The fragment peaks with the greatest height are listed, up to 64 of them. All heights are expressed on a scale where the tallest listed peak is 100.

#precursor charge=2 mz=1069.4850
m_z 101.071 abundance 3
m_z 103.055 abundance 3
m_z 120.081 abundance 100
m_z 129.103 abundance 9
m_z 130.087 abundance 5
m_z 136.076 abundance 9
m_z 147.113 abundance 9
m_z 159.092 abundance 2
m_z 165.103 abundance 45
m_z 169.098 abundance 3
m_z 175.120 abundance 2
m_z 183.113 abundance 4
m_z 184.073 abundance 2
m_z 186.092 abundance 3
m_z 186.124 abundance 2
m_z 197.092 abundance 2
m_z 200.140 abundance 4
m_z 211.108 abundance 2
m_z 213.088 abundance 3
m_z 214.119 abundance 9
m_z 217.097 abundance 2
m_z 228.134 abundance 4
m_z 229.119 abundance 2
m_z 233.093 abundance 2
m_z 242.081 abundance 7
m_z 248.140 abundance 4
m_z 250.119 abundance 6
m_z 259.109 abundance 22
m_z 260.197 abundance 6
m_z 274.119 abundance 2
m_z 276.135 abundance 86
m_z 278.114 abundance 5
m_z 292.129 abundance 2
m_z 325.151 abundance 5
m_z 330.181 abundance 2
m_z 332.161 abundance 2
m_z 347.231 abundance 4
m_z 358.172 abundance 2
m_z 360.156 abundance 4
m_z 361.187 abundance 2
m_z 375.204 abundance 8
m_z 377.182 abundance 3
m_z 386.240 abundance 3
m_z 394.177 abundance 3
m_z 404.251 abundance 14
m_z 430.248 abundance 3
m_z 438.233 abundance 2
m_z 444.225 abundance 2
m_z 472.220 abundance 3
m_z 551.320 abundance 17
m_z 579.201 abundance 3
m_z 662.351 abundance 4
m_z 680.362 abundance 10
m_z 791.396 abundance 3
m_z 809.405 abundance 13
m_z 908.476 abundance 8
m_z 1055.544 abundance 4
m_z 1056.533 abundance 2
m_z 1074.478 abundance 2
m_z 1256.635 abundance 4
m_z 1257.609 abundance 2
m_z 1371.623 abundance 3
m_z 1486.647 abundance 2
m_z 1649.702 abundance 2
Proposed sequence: FQVNYDDSNFVEEFGSLK
Assignment confidence: almost certain, 99%
Other possibilities: -
Molecular formula: C97H136N22O33
Precursor mass error: -4.0 ppm
Explained intensity: 75%
Bond coverage: 11 of 17
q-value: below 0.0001
Protein: lysine--tRNA ligase (NCU04020, Q1K609)
Position in protein: 102-119
Organism: Neurospora crassa
Neutral mass: 2136.955 Da
Order not fixed by the main ion series: F1-Q2, N4-N9
Fragment matches: 120.081 is imm F, 276.135 is b2+, 259.109 is b2-NH3+, 551.320 is y5+, 404.251 is y4+, 809.405 is y7+, 680.362 is y6+, 129.103 is y1-H2O+, 136.076 is imm Y, 214.119 is internal VN, 147.113 is y1+, 375.204 is b3+, 908.476 is y8+, 250.119 is internal NY-CO, 260.197 is y2+, 278.114 is internal NY, 130.087 is y1-NH3+, 1055.544 is y9+, 228.134 is internal QV, 248.140 is a2+, 347.231 is y3+, 200.140 is internal QV-CO, 662.351 is y6-H2O+, 101.071 is imm Q, 791.396 is y7-H2O+, 472.220 is b4-NH3+, 377.182 is internal VNY, 386.240 is y4-H2O+, 361.187 is internal NFV, 211.108 is internal VE-H2O, 229.119 is internal VE, 274.119 is internal FGS-H2O, 186.124 is internal VN-CO, 292.129 is internal FGS

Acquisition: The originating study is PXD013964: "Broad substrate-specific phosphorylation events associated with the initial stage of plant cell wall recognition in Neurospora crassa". This sample is of Neurospora crassa origin. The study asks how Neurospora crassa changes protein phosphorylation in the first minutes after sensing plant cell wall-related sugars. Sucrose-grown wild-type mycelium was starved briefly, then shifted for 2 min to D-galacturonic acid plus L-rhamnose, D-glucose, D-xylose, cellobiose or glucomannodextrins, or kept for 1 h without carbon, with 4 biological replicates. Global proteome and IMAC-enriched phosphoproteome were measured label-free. Conditions of this sample: strain: FGSC 2489; genotype: wild type; medium: Vogel's salts, pre-grown on 2% sucrose; treatment: D-galacturonic acid + L-rhamnose; dose: 1 mM each; time: 2 minute. Digestion: trypsin. The experiment used Q Exactive as its mass spectrometer.